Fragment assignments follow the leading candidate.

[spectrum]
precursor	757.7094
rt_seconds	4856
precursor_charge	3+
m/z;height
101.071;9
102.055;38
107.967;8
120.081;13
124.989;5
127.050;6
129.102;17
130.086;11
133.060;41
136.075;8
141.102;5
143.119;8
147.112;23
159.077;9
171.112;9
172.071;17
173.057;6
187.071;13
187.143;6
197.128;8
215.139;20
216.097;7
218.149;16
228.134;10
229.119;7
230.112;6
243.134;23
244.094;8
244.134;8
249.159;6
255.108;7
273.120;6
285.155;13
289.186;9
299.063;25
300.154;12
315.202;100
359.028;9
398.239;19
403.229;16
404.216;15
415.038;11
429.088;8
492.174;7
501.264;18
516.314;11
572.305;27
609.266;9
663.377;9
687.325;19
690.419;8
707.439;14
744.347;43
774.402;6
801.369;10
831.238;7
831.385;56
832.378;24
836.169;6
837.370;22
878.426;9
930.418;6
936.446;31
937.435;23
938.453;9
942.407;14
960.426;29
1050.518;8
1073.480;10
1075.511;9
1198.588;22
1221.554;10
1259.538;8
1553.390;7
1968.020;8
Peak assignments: 102.055 is immonium E, 129.102 is y(1)-H2O, 130.086 is y(1)-NH3, 143.119 is a(2), 147.112 is y(1), 159.077 is int. SA, 171.112 is b(2), 173.057 is int. GN[+0.9840], 187.071 is int. GE, 215.139 is int. EL-CO, 216.097 is int. SAG, 218.149 is y(2), 228.134 is int. IN, 243.134 is int. EL, 244.094 is int. GN[+0.9840]A, 285.155 is int. GIN, 300.154 is int. GEL, 315.202 is y(3), 398.239 is b(4), 501.264 is y(5), 572.305 is y(6), 687.325 is y(7), 690.419 is b(7)-NH3, 707.439 is b(7), 744.347 is y(8), 831.385 is y(9), 832.378 is y(17)++, 937.435 is y(19)++, 942.407 is y(10)-H2O, 960.426 is y(10)
Likeliest peptide: LGINPIVM[+15.9949]SAGELESGN[+0.9840]AGEPAK (prob. 98%)
Chemical formula: C96H159N25O36S; Bond coverage: 13 of 22; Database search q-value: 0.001; Residues the ladder does not order: L1-G2, I3-N4, P5-I6, M8-L13, G19-E20

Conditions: The study covers Physcomitrium patens and Arabidopsis thaliana. The proteins underwent trypsin digestion. Spectra from Q Exactive.